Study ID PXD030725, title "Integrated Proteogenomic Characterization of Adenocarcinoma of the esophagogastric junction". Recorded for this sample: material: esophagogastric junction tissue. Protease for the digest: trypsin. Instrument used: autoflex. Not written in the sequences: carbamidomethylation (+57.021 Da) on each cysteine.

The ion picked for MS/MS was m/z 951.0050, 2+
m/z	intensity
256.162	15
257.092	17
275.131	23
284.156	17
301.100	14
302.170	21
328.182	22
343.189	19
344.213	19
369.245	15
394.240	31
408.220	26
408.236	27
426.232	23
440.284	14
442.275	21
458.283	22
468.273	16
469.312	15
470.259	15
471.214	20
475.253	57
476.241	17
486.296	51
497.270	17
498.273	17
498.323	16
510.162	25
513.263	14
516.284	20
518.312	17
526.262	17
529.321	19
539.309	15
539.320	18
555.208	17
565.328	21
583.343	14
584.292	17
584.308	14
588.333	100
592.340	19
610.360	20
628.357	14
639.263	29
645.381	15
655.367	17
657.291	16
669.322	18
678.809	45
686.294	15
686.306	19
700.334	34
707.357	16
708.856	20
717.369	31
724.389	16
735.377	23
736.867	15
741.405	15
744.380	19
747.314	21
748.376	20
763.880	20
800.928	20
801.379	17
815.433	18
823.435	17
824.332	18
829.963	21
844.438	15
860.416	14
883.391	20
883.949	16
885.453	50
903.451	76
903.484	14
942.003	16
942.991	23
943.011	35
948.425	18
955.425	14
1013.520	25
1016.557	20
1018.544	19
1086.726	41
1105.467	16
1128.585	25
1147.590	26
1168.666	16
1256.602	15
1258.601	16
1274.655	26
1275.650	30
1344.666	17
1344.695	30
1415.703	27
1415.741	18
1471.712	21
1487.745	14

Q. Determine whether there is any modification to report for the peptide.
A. No modifications to list.

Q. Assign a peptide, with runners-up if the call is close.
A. TLSLAAAQELWELAEQK
P(correct): 99%

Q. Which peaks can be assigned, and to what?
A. y4 at 475.253, y5 at 588.333, y6 at 717.369, y7 at 903.451, y8 at 1016.557, y11 at 1344.666, y12 at 1415.703, b3 at 302.170, b5 at 486.296, b7 at 628.357, b9 at 885.453, y6-17 at 700.334, y10-17 at 1256.602, y13-17^2+ at 735.377, b3-18 at 284.156, b5-18 at 468.273, b6-18 at 539.320, b7-18 at 610.360, precursor-18^2+ at 942.003, internal LAA at 256.162